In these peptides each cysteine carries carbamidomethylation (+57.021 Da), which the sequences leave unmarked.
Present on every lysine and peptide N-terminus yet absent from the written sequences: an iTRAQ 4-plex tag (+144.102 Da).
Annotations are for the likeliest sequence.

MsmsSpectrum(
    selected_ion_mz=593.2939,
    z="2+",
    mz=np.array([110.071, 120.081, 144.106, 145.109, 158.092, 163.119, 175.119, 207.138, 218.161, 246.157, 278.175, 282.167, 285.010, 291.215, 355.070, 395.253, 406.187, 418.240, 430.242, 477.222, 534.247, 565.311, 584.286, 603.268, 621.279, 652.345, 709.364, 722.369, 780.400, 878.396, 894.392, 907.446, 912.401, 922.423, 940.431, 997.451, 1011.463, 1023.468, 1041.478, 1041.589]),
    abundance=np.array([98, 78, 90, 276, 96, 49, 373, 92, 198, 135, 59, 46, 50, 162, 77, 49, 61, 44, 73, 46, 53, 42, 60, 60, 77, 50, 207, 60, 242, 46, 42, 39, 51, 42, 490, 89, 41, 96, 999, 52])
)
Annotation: y1 +R (175.119); y4 +SGV (418.240); y5 +F (565.311); y6 +S (652.345); y7 +G (709.364); y8 +A (780.400); y9 +C (940.431); b1 +T (246.157); b2 +C (406.187); b3 +A (477.222); b4 +G (534.247); b5 +S (621.279); b8 +FSG (912.401); b9 +V (1011.463); y1-17 (158.092); y9-18 (922.423); b5-18 (603.268); b8-18 (894.392); a1 (218.161); p-18^2+ (584.286); immonium F (120.081); intact tag (145.109)
Ranking:
- TCAGSFSGVR: 99%
PTMs: only the fixed ones | Chemical formula: C46[13C]3H80N15[15N]O16S | Theoretical neutral mass: 1184.5730 Da | Intensity explained: 55% | Source protein: Tubulin-specific chaperone cofactor E-like protein (Tbcel, Q8C5W3) | Protein's organism: Mus musculus | Neutral mass: 1184.573 Da | Stretches of unproven order: S7-G8

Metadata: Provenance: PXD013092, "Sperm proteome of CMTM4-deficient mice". The sample comes from Mus musculus. Sample details: material: sperm; itraq mix: Cmtm4 knockout and wild type. Enzyme used for proteolysis: trypsin. The instrument was Q Exactive.